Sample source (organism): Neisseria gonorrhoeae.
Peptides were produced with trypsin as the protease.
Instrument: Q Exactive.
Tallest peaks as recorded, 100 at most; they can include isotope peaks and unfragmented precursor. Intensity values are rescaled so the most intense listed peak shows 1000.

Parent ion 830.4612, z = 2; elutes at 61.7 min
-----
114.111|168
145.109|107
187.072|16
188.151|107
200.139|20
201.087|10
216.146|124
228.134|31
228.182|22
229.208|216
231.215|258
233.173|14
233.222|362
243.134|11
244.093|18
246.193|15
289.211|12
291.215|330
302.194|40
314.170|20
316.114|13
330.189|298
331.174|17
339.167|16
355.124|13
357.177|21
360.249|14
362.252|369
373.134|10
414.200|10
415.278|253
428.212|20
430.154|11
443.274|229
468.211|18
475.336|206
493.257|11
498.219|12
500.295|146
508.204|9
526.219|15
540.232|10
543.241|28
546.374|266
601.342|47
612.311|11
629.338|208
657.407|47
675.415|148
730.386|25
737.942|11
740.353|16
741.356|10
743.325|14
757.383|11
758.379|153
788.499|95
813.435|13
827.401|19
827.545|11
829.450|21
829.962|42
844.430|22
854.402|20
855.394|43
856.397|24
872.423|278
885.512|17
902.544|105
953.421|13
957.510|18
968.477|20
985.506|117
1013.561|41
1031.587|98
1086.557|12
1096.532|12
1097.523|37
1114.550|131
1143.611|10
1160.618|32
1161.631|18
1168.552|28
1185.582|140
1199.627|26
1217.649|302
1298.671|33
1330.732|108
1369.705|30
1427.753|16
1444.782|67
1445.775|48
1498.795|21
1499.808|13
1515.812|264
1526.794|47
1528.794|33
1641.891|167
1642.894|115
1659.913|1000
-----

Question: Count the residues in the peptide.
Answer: Number of residues: 13.

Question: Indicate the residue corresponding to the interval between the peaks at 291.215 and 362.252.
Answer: The peaks are 71.037 apart, matching alanine (A) with residue mass 71.037.

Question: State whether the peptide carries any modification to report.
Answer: Yes, modified as follows: an iTRAQ 4-plex tag on the N-terminus and an iTRAQ 4-plex tag on K13.

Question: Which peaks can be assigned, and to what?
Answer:
291.22 → y1
362.25 → y2
475.34 → y3
546.37 → y4
675.42 → y5
788.50 → y6
902.54 → y7
1031.59 → y8
1160.62 → y9
1217.65 → y10
1330.73 → y11
1444.78 → y12
216.15 → b1
330.19 → b2
443.27 → b3
500.30 → b4
629.34 → b5
758.38 → b6
872.42 → b7
985.51 → b8
1114.55 → b9
1185.58 → b10
1298.67 → b11
1369.71 → b12
657.41 → y5-H2O
885.51 → y7-NH3
1143.61 → y9-NH3
1427.75 → y12-NH3
612.31 → b5-NH3
855.39 → b7-NH3
968.48 → b8-NH3
1096.53 → b9-H2O
1097.52 → b9-NH3
1168.55 → b10-NH3
188.15 → a1
302.19 → a2
415.28 → a3
601.34 → a5
730.39 → a6
844.43 → a7
957.51 → a8
1086.56 → a9
1659.91 → prec
187.07 → int(GE)
200.14 → int(NL-CO)
201.09 → int(EA)
228.13 → int(NL)
243.13 → int(LE)
244.09 → int(EN)
314.17 → int(LEA)
316.11 → int(GEE)
339.17 → int(ENL-H2O)
355.12 → int(EEN-H2O)
357.18 → int(ENL)
373.13 → int(EEN)
414.20 → int(NLGE)
428.21 → int(NLEA)
430.15 → int(GEEN)
145.11 → tag ion
114.11 → reporter
856.40 → b7-NH3 isotope
1445.78 → y12 isotope

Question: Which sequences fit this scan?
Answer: [iTRAQ4plex]-ANLGEENLEALAK[iTRAQ4plex]
Chance of being right: 99%

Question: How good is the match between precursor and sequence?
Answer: Compared with the calculated m/z (830.4614), the error amounts to -0.3 ppm.

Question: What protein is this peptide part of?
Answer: Formate--tetrahydrofolate ligase (fhs, Q5FAG1), residues 344 to 356.

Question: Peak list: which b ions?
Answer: b1, b2, b3, b4, b5, b6, b7, b8, b9, b10, b11 and b12.